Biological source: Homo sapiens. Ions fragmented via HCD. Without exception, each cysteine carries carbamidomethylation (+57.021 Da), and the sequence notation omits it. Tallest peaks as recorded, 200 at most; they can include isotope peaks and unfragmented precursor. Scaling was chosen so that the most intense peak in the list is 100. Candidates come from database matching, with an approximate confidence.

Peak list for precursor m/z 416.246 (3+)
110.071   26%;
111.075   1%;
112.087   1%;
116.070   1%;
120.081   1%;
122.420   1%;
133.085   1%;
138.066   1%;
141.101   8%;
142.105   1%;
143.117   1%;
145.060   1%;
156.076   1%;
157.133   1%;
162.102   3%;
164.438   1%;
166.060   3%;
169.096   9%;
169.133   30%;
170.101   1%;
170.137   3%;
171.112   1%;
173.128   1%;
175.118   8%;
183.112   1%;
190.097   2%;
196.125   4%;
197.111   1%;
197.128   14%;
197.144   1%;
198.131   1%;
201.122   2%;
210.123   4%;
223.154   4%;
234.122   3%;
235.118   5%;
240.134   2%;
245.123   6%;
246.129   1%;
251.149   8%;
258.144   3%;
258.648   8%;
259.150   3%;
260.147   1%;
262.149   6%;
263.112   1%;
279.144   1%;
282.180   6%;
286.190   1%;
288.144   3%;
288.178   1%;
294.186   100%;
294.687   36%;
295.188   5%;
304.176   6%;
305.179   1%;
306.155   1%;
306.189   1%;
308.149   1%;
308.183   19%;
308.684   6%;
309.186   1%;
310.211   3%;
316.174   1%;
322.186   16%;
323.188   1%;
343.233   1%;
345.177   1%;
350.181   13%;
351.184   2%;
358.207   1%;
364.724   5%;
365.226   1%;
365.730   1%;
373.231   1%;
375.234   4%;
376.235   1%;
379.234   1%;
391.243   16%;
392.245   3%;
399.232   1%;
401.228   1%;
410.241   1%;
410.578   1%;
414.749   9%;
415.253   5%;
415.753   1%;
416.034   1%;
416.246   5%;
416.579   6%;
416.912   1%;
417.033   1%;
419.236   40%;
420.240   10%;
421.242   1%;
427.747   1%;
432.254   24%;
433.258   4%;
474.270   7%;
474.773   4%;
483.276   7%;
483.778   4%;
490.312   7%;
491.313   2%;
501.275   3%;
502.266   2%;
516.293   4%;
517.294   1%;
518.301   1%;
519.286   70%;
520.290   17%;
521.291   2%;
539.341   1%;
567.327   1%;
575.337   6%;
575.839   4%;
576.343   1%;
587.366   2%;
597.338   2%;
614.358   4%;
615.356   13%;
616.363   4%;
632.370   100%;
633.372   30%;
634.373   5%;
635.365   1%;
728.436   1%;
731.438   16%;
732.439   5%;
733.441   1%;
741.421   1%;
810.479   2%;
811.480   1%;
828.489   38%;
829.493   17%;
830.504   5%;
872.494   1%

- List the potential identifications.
  PAIHPVLSGLSR (0.99)

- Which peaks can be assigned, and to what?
  632.370 (y6); 519.286 (y5); 419.236 (b4); 828.489 (y8); 169.133 (internal-PV-CO); 633.372 (y6 13C); 110.071 (immonium H); 432.254 (y4); 308.183 (b6++); 520.290 (y5 13C); 829.493 (y8 13C); 391.243 (a4); 322.186 (internal-AIH); 731.438 (y7); 197.128 (internal-PV); 615.356 (b6); 420.240 (b4 13C); 169.096 (b2); 251.149 (internal-IH); 175.118 (y1); 141.101 (a2); 258.648 (b5++); 474.270 (y9-H2O++); 483.276 (y9++); 308.684 (b6++ 13C); 575.337 (y11++); 416.579 (prec+++ 13C); 262.149 (y2); 282.180 (b3); 245.123 (y2-NH3); 364.724 (b7++); 416.246 (prec+++); 634.373 (y6 13C2); 732.439 (y7 13C); 235.118 (internal-HP); 223.154 (internal-IH-CO); 516.293 (b5); 614.358 (y6-H2O); 483.778 (y9++ 13C); 433.258 (y4 13C); 616.363 (b6 13C); 474.773 (y9-H2O++ 13C); 375.234 (y3); 210.123 (b4++); 575.839 (y11++ 13C); 392.245 (a4 13C); 501.275 (y5-H2O); 258.144 (internal-LSG); 259.150 (b5++ 13C); 170.137 (internal-PV-CO 13C); 310.211 (internal-PVL); 521.291 (y5 13C2); 587.366 (a6); 201.122 (internal-LS); 240.134 (internal-LSG-H2O); 810.479 (y8-H2O); 401.228 (b4-H2O); 323.188 (internal-AIH 13C); 309.186 (b6++ 13C2); 365.226 (b7++ 13C); 733.441 (y7 13C2); 728.436 (b7); 376.235 (y3 13C); 576.343 (y11++ 13C2); 517.294 (b5 13C); 358.207 (y3-NH3); 399.232 (b8-H2O++); 198.131 (internal-PV 13C); 143.117 (internal-GL-CO); 811.480 (y8-H2O 13C); 345.177 (internal-SGLS); 872.494 (b9); 421.242 (b4 13C2); 365.730 (b7++ 13C2); 173.128 (internal-LS-CO); 410.241 (prec-H2O+++); 416.912 (prec+++ 13C2); 410.578 (prec-H2O+++ 13C); 145.060 (internal-SG); 112.087 (immonium R-NH3); 427.747 (b9-H2O++); 142.105 (a2 13C); 170.101 (b2 13C); 246.129 (y2-NH3 13C); 260.147 (y5++); 111.075 (immonium H 13C); 183.112 (internal-LS-H2O); 171.112 (internal-GL)

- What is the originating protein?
  Chymotrypsinogen B2 (CTRB2, Q6GPI1), residues 22 to 33 (shared; other genes: 1).

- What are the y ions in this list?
  y1, y2, y3, y4, y5, y6, y7, y8, y9 and y11.